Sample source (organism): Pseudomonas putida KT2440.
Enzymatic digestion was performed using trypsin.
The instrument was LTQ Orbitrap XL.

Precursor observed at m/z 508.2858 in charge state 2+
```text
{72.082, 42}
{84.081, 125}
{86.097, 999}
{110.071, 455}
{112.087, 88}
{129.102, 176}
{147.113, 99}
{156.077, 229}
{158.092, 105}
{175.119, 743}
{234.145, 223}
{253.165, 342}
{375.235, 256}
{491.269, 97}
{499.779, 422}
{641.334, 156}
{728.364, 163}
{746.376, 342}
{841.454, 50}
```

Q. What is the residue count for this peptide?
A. Peptide length = 8 residues.

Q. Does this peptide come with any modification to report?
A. Nope.

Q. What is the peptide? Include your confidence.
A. LRQNESLR
Conf.: 0.95
Next best: n/a

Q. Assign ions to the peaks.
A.
mz,ion
86.097,L/I immonium
112.087,R-NH3 immonium
158.092,y1-NH3+
175.119,y1+
253.165,b2-NH3+
375.235,y3+
499.779,precursor-NH3++
641.334,b5+
728.364,b6+
746.376,y6+
841.454,b7+

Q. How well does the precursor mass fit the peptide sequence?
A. m/z calculated: 508.2858. Resulting error: 0.0 ppm.

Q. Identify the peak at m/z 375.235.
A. The signal at m/z 375.235 is annotated y3+: the last 3 residues (SLR), charge 1+.

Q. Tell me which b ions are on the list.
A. b5, b6 and b7.